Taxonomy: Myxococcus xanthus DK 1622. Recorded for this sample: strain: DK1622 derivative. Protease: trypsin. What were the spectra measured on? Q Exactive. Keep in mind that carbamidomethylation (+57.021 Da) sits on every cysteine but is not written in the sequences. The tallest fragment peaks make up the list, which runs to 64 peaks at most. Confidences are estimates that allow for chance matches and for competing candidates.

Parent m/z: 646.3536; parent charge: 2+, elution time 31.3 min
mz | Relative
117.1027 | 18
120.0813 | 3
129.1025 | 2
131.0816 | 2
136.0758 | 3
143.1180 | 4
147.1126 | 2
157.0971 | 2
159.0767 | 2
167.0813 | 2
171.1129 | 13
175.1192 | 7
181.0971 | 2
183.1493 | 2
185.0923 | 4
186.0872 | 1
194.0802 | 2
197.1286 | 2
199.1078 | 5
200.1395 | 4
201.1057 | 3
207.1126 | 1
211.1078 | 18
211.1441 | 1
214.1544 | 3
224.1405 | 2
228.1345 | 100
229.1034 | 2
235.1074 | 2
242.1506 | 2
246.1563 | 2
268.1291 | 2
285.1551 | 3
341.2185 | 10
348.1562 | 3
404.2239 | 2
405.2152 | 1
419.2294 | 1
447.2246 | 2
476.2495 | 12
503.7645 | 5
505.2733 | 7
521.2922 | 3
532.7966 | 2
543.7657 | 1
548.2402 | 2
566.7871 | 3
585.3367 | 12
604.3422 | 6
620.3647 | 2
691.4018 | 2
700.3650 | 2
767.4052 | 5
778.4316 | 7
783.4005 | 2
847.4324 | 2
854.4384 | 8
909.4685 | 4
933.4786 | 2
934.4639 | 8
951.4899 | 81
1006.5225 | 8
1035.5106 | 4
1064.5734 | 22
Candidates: {"VQLPSYVTASAR": "99%"}
Modifications: none; Monoisotopic mass: 1290.6932 Da; Mass error: -0.4 ppm; Share of listed intensity explained: 71%; Taxon: Myxococcus xanthus; Stretches of unproven order: V1-Q2, A9-S10
Peak annotations:
m/z 175.1192: y1
m/z 246.1563: y2
m/z 404.2239: y4
m/z 505.2733: y5
m/z 604.3422: y6
m/z 767.4052: y7
m/z 854.4384: y8
m/z 951.4899: y9
m/z 476.2495: y9 2+
m/z 1064.5734: y10
m/z 532.7966: y10 2+
m/z 228.1345: b2
m/z 341.2185: b3
m/z 933.4786: y9-H2O
m/z 934.4639: y9-NH3
m/z 211.1078: b2-NH3
m/z 200.1395: a2
m/z 131.0816: internal-AS-CO
m/z 157.0971: internal-PS-CO
m/z 159.0767: internal-AS
m/z 167.0813: internal-PS-H2O
m/z 183.1493: internal-LP-CO
m/z 185.0923: internal-PS
m/z 211.1441: internal-LP
m/z 214.1544: internal-QL-CO
m/z 242.1506: internal-QL
m/z 348.1562: internal-PSY
m/z 447.2246: internal-PSYV
m/z 136.0758: Y immonium